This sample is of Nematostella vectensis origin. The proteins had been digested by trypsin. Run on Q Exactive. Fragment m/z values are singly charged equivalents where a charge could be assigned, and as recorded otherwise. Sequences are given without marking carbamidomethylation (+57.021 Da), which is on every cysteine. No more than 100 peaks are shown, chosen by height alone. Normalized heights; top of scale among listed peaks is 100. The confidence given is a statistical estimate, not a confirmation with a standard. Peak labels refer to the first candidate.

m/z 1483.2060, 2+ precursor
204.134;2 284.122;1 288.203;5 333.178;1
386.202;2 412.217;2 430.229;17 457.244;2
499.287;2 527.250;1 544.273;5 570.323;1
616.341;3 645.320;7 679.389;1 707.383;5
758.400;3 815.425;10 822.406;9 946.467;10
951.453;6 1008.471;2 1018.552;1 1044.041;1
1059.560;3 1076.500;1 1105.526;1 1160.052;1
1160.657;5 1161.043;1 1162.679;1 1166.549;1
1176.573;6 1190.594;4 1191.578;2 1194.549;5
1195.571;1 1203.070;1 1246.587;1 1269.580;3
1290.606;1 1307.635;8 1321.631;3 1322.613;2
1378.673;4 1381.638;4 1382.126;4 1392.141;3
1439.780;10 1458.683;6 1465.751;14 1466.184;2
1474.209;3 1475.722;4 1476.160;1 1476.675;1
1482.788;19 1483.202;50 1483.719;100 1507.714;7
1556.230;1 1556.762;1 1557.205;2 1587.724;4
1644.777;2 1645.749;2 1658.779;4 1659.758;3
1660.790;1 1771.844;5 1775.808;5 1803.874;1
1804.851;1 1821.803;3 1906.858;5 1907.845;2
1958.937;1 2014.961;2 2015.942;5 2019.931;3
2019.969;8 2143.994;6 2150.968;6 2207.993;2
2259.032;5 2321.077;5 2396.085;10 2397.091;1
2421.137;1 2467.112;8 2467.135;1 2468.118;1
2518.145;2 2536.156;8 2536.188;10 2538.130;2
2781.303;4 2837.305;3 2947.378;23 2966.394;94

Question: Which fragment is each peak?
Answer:
204.134,y2
333.178,y3
430.229,y4
544.273,y5
645.320,y6
758.400,y7
815.425,y8
946.467,y9
1059.560,y10
1190.594,y11
1321.631,y12
1458.683,y13
1587.724,y14
1658.779,y15
1771.844,y16
2014.961,y18
2143.994,y19
2259.032,y20
2396.085,y21
2467.112,y22
1290.606,y23++
2781.303,y25
386.202,b4
499.287,b5
570.323,b6
707.383,b7
822.406,b8
951.453,b9
1008.471,b10
1194.549,b11
1307.635,b12
1378.673,b13
1507.714,b14
1644.777,b15
1775.808,b16
1906.858,b17
2019.931,b18
2150.968,b19
2207.993,b20
2321.077,b21
2536.188,b23
1381.638,b25++
412.217,y4-H2O
527.250,y5-NH3
1203.070,b22-NH3++
2518.145,b23-H2O
679.389,a7
1166.549,a11
1474.209,prec-H2O++
1483.202,prec++
284.122,int. PEG
2397.091,y21 isotope
2468.118,y22 isotope

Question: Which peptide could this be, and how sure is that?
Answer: IASNIAHDEGWLAEHMMIMGLTNPEGK
How sure: 99%

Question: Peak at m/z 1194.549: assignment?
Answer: You are looking at b11 at m/z 1194.549, which corresponds to the first 11 residues (IASNIAHDEGW), charge 1+.

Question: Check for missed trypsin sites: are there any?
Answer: Zero.

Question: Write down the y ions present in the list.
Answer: y2, y3, y4, y5, y6, y7, y8, y9, y10, y11, y12, y13, y14, y15, y16, y18, y19, y20, y21, y22, y23 and y25.

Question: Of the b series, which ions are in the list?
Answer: b4, b5, b6, b7, b8, b9, b10, b11, b12, b13, b14, b15, b16, b17, b18, b19, b20, b21, b23 and b25.